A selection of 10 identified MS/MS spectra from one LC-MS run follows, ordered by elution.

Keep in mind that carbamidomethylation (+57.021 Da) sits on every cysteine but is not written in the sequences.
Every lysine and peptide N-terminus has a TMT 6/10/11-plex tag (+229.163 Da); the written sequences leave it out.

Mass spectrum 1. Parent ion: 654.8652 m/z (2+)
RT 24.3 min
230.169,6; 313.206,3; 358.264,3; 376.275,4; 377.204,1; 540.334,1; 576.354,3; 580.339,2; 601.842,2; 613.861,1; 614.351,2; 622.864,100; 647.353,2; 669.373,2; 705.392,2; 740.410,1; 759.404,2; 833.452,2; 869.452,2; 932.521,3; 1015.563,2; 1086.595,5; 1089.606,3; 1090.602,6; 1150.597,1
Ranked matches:
1) M(ox)VQEAEK	90%
Precursor mass error: -0.2 ppm | Observed mass: 1307.716 Da
Peak assignments:
230.169  intact tag
358.264  y(1)-H2O
376.275  y(1)
377.204  b(1)
540.334  b(3)-CH4SO
576.354  y(3)
622.864  p-CH4SO^2
669.373  b(4)-CH4SO
705.392  y(4)
740.410  b(5)-CH4SO
833.452  y(5)
869.452  b(6)-CH4SO
932.521  y(6)

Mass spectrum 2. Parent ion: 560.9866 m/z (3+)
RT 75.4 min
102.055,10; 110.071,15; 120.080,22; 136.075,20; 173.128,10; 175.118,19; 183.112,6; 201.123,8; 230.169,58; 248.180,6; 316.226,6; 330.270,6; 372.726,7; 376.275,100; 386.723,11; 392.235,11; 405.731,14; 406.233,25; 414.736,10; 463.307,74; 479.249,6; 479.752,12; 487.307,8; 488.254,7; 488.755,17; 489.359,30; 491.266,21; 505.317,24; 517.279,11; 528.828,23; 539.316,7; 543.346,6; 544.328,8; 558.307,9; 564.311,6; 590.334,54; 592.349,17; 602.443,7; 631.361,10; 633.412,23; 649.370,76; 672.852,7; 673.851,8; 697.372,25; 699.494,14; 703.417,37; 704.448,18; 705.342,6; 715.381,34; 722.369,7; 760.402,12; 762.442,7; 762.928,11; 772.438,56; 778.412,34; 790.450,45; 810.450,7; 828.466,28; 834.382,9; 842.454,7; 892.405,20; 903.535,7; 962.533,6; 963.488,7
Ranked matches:
1) SSSVLSLEGSEK	99%
Precursor mass error: +1.9 ppm | Source protein: Pleckstrin homology and RhoGEF domain containing G3 (PLEKHG3, A0ABI8A828) | Observed mass: 1679.938 Da
Peak assignments:
102.055  immonium E
173.128  internal-LS-CO
183.112  internal-LS-H2O
201.123  internal-LS
230.169  intact tag
376.275  y(1)
487.307  y(2)-H2O
491.266  b(3)
505.317  y(2)
590.334  b(4)
592.349  y(3)
631.361  y(4)-H2O
649.370  y(4)
703.417  b(5)
760.402  y(5)-H2O
772.438  b(6)-H2O
778.412  y(5)
790.450  b(6)
903.535  b(7)

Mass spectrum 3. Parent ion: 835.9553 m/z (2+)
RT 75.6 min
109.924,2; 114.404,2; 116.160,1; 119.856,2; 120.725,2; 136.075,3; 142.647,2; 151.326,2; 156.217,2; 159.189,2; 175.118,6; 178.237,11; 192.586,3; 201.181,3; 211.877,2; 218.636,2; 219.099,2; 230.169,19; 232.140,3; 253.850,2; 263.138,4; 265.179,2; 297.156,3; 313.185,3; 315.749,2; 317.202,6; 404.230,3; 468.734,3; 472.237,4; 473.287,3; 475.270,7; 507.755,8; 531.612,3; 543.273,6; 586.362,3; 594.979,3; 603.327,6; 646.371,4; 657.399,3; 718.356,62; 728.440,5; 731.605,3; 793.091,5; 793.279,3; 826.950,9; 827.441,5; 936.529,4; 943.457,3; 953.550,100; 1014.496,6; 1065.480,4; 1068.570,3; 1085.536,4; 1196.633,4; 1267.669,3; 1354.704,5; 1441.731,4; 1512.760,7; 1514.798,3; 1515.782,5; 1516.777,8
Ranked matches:
1) SSAQDPQAALGALGR	99%
Precursor mass error: +0.6 ppm | Source protein: Valine--tRNA ligase (VARS1, A0ABI7Y7N7) | Observed mass: 1669.896 Da
Peak assignments:
175.118  y(1)
230.169  intact tag
232.140  y(2)
297.156  internal-PQA
313.185  internal-AALG
317.202  b(1)
404.230  b(2)
473.287  y(5)
475.270  b(3)
586.362  y(6)
603.327  b(4)
657.399  y(7)
718.356  b(5)
728.440  y(8)
826.950  p-H2O^2
827.441  p-NH3^2
936.529  y(10)-NH3
943.457  b(7)
953.550  y(10)
1014.496  b(8)
1068.570  y(11)
1085.536  b(9)
1196.633  y(12)
1267.669  y(13)
1354.704  y(14)

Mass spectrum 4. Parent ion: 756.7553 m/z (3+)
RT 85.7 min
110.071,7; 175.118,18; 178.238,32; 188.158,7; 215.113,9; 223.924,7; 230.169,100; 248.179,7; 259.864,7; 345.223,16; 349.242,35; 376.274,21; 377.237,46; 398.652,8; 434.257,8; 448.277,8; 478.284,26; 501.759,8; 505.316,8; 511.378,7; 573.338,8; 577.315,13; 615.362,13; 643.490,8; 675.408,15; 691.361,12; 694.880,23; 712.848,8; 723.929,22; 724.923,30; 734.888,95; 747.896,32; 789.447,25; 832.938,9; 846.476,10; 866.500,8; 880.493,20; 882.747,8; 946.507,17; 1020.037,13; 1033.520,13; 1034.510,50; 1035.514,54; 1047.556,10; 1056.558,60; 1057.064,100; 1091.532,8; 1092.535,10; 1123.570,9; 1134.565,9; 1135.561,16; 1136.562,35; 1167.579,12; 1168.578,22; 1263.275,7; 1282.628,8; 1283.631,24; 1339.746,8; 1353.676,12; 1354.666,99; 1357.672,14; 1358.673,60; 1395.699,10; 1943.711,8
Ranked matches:
1) FAENPKAGDEFVEK	99%
Precursor mass error: +1.5 ppm | Source protein: 3-hydroxyacyl-CoA dehydrogenase (HADH, A0ABI7YAW0) | Observed mass: 2267.244 Da
Peak assignments:
230.169  intact tag
349.242  a(1)
376.274  y(1)
377.237  b(1)
448.277  b(2)
505.316  y(2)
573.338  b(6)^2
577.315  b(3)
691.361  b(4)
694.880  b(9)^2
789.447  y(10)^2
832.938  b(11)^2
846.476  y(11)^2
880.493  y(5)
946.507  y(13)^2
1035.514  y(7)-NH3
1123.570  y(8)

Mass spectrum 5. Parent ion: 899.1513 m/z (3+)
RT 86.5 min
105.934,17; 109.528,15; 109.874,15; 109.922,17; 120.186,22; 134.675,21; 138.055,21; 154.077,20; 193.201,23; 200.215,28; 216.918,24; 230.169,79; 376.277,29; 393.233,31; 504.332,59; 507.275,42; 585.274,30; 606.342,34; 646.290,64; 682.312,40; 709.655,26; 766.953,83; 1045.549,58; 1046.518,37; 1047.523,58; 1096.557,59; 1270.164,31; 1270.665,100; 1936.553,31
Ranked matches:
1) YNVPTDEDSVLEKQDQK	90%
Precursor mass error: -0.0 ppm | Source protein: Microtubule-associated protein (MAP4, A0ABI8AQJ9) | Observed mass: 2694.432 Da
Peak assignments:
230.169  intact tag
376.277  y(1)
393.233  b(1)
504.332  y(2)
507.275  b(2)
606.342  b(3)
766.953  y(9)^2
1045.549  y(14)^2
1096.557  b(15)^2

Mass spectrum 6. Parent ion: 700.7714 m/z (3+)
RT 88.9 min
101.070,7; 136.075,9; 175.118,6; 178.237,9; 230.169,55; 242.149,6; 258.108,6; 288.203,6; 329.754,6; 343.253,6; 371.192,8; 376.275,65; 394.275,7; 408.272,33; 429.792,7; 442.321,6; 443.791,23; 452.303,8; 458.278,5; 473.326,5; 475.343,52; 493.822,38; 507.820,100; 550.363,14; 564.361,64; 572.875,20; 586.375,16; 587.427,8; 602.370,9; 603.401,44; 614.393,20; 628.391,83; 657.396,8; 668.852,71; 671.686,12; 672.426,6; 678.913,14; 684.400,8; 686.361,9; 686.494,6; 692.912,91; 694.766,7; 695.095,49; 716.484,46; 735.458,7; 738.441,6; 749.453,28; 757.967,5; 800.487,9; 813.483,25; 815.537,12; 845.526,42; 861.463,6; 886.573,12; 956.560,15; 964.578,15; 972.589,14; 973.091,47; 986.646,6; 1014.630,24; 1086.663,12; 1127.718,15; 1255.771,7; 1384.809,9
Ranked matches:
1) KVEAQLQELQVK	99%
Precursor mass error: +0.0 ppm | Source protein: Myosin-9 (MYH9, A0ABI7YXZ1) | Observed mass: 2099.292 Da
Peak assignments:
101.070  immonium Q
230.169  intact tag
242.149  internal-QL
258.108  internal-QE
371.192  internal-LQE
376.275  y(1)
408.272  b(3)^2
443.791  b(4)^2
475.343  y(2)
507.820  b(5)^2
564.361  b(6)^2
586.375  y(3)-NH3
587.427  b(1)
603.401  y(3)
628.391  b(7)^2
684.400  b(8)-NH3^2
686.494  b(2)
692.912  b(8)^2
694.766  p-H2O^3
695.095  p-NH3^3
716.484  y(4)
749.453  b(9)^2
813.483  b(10)^2
815.537  b(3)
845.526  y(5)
886.573  b(4)
956.560  y(6)-NH3
1014.630  b(5)
1086.663  y(7)
1127.718  b(6)
1255.771  b(7)
1384.809  b(8)
Probably mixed in: LVVMQPEK, 2+, precursor 701.43. Ions: b(2) 442.321, y(3) 602.370, b(4) 672.426, b(5) 800.487, y(5) 861.463

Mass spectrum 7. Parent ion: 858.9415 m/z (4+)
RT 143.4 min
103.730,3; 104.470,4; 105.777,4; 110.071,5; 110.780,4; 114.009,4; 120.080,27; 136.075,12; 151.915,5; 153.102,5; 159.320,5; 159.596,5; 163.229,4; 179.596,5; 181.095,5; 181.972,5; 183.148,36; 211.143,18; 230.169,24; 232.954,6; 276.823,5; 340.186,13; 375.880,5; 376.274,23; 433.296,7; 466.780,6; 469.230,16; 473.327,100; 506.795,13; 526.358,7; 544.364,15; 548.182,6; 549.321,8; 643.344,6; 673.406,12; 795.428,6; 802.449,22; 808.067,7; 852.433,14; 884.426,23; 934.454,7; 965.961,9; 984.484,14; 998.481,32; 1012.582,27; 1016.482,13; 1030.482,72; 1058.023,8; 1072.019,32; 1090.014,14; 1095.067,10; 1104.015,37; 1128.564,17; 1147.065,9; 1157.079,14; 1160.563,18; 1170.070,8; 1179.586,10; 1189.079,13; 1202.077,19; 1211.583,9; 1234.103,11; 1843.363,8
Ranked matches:
1) ATFM(ox)VGSYGPRPEEYEFLTPIEEAPK	99%
Precursor mass error: +0.1 ppm | Source protein: Rho GDP dissociation inhibitor beta (ARHGDIB, A0ABI7ZW65) | Observed mass: 3431.737 Da
Peak assignments:
120.080  immonium F
136.075  immonium Y
183.148  internal-PI-CO
211.143  internal-PI
230.169  intact tag
340.186  internal-PIE
376.274  y(1)
469.230  internal-PIEE
473.327  y(2)
506.795  y(7)^2
544.364  y(3)
549.321  b(3)
673.406  y(4)
795.428  b(5)
802.449  y(5)
884.426  b(14)^2
965.961  b(15)^2
1012.582  y(7)
1030.482  b(16)^2
1104.015  b(17)^2
1160.563  b(18)^2
1202.077  b(19)-H2O^2

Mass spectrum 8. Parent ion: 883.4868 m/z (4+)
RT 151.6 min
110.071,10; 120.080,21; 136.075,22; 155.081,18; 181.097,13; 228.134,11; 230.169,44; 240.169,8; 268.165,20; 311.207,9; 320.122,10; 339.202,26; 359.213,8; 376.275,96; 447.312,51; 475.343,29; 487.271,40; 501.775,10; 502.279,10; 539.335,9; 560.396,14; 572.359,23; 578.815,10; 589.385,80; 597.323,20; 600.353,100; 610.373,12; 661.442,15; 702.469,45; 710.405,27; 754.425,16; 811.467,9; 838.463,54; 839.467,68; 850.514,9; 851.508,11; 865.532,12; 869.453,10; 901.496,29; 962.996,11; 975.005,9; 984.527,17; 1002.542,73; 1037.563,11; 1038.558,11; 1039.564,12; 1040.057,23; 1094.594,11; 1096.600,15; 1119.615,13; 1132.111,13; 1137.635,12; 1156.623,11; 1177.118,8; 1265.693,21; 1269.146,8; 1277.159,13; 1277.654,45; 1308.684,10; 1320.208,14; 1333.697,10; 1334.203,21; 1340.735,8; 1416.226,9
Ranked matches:
1) EQIPGFTPGLAILQVGDRDDSNLYINVK	99%
Precursor mass error: -0.2 ppm | Source protein: C-1-tetrahydrofolate synthase, cytoplasmic (MTHFD1, A0ABI8A560) | Observed mass: 3529.918 Da
Peak assignments:
120.080  immonium F
136.075  immonium Y
155.081  internal-PG
228.134  internal-QV
230.169  intact tag
268.165  internal-IPG
339.202  internal-QIP
359.213  b(1)
376.275  y(1)
475.343  y(2)
487.271  b(2)
572.359  a(3)
589.385  y(3)
600.353  b(3)
702.469  y(4)
754.425  b(5)
865.532  y(5)
869.453  y(13)^2
901.496  b(6)
984.527  b(7)-H2O
1002.542  b(7)
1039.564  y(16)^2
1040.057  y(16)^2 M+1
1156.623  b(9)
1277.159  b(22)^2
1333.697  b(23)^2
1334.203  b(23)^2 M+1
1340.735  b(11)
Probably mixed in: GYFIQPTVFGDVQDGMTIAK, 3+, precursor 882.47. Ions: y(2) 447.312, y(3) 560.396, b(3) 597.323, y(4) 661.442, b(4) 710.405, b(5) 838.463

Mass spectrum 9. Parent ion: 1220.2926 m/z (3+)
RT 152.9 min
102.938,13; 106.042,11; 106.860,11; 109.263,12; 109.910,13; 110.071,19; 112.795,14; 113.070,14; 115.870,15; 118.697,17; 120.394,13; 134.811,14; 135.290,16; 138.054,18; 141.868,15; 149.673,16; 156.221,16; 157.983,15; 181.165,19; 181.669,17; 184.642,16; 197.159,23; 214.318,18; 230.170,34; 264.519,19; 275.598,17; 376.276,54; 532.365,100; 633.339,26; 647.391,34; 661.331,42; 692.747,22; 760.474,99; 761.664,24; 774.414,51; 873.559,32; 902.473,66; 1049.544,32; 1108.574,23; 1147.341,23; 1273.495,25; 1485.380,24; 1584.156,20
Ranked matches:
1) GMGWIQFSSEEELQNALQQENHIIDGVK	90%
Precursor mass error: +1.6 ppm | Source protein: SRA stem-loop interacting RNA binding protein (SLIRP, A0ABI7XXB9) | Observed mass: 3657.856 Da
Peak assignments:
110.071  immonium H
230.170  intact tag
376.276  y(1)
532.365  y(3)
633.339  a(4)
647.391  y(4)
661.331  b(4)
760.474  y(5)
774.414  b(5)
873.559  y(6)
902.473  b(6)
1049.544  b(7)

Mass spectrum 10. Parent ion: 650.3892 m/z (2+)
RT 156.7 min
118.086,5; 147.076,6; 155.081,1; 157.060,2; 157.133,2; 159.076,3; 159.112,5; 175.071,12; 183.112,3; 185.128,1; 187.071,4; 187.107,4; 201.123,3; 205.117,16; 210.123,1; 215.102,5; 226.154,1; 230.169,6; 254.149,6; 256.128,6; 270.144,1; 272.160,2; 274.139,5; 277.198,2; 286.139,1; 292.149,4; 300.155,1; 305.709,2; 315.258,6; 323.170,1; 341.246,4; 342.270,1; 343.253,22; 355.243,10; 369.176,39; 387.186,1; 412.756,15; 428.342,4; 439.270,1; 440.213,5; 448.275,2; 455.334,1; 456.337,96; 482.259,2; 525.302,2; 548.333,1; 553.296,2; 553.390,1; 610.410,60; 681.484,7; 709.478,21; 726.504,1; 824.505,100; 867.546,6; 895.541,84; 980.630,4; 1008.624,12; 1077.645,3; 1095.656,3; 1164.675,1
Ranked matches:
1) ILPGVDALSSV	99%
Precursor mass error: -0.8 ppm | Source protein: Phosphoglycerate kinase (PGK1, A0ABI7VS79) | Observed mass: 1298.764 Da
Peak assignments:
118.086  y(1)
147.076  internal-SS-CO
155.081  internal-PG
157.060  internal-SS-H2O
157.133  internal-AL-CO
159.076  internal-DA-CO
175.071  internal-SS
183.112  internal-LS-H2O
185.128  internal-AL
187.071  internal-DA
187.107  y(2)-H2O
201.123  internal-LS
205.117  y(2)
215.102  internal-VD
230.169  intact tag
254.149  internal-PGV
272.160  internal-ALS
274.139  y(3)-H2O
286.139  internal-VDA
292.149  y(3)
300.155  internal-DAL
315.258  a(1)
343.253  b(1)
369.176  internal-PGVD
387.186  internal-DALS
428.342  a(2)
440.213  internal-PGVDA
456.337  b(2)
553.296  internal-PGVDAL
553.390  b(3)
610.410  b(4)
681.484  a(5)
709.478  b(5)
824.505  b(6)
867.546  a(7)
895.541  b(7)
980.630  a(8)
1008.624  b(8)
1077.645  b(9)-H2O
1095.656  b(9)
1164.675  b(10)-H2O

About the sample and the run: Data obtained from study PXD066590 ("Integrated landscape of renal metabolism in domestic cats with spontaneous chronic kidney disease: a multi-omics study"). Sample organism: Felis catus. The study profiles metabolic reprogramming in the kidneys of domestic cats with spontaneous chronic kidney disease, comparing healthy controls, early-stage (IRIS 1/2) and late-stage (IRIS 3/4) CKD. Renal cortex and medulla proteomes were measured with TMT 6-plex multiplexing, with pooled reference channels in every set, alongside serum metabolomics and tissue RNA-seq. Recorded for this sample: material: kidney cortex. The proteins had been digested by trypsin. For these measurements the instrument was Orbitrap Fusion Lumos.